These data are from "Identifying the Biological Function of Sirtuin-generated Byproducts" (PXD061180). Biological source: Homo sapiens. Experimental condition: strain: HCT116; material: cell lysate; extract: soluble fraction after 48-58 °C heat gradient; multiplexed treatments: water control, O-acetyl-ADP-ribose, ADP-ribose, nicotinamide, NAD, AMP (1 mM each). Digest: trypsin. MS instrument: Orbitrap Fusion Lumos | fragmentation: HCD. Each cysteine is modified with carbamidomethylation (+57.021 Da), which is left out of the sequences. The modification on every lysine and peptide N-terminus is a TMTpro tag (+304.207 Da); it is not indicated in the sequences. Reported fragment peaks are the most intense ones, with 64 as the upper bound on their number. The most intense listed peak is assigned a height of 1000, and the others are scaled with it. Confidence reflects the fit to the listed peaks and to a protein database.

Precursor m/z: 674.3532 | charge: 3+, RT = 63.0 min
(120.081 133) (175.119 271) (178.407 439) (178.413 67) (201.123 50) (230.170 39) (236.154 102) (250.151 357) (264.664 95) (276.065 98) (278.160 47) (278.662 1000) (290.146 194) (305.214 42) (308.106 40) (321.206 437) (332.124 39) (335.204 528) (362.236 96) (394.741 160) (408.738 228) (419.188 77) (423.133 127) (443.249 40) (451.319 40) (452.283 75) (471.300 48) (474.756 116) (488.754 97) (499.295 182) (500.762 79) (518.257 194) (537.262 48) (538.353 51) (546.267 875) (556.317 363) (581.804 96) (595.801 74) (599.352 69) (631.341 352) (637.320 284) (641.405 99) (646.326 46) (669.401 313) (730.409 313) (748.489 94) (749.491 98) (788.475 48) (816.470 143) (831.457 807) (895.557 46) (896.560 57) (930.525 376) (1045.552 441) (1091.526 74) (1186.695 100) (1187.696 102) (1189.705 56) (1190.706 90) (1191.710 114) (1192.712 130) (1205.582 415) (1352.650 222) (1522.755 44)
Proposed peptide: GHGLFCDVTVIVEDR
Assignment confidence: almost certain, 99%
Mods: only the fixed ones
Chemical formula: C82[13C]7H142N22[15N]2O27S
Monoisotopic mass: 2020.0373 Da
Error: +0.3 ppm
Bond coverage: 14 of 14
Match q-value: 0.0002
Protein: Transcriptional regulator Kaiso (ZBTB33, Q86T24)
Protein positions: 27-41
Protein's organism: Homo sapiens
Observed mass: 2020.038 Da
Annotated peaks: imm. F = 120.081, y1 = 175.119, int VT = 201.123, b2^2 = 250.151, int CD = 276.065, b3^2 = 278.662, y2 = 290.146, tag ion = 305.214, int FC = 308.106, b4^2 = 335.204, b1 = 362.236, b5^2 = 408.738, y3 = 419.188, int FCD = 423.133, a2 = 471.300, b6^2 = 488.754, b2 = 499.295, y4 = 518.257, b7-18^2 = 537.262, b7^2 = 546.267, b3 = 556.317, b8^2 = 595.801, y5 = 631.341, b9-18^2 = 637.320, a4 = 641.405, b9^2 = 646.326, b4 = 669.401, y6 = 730.409, a5 = 788.475, b5 = 816.470, y7 = 831.457, y8 = 930.525, y9 = 1045.552, b7 = 1091.526, y10 = 1205.582, y11 = 1352.650, y13 = 1522.755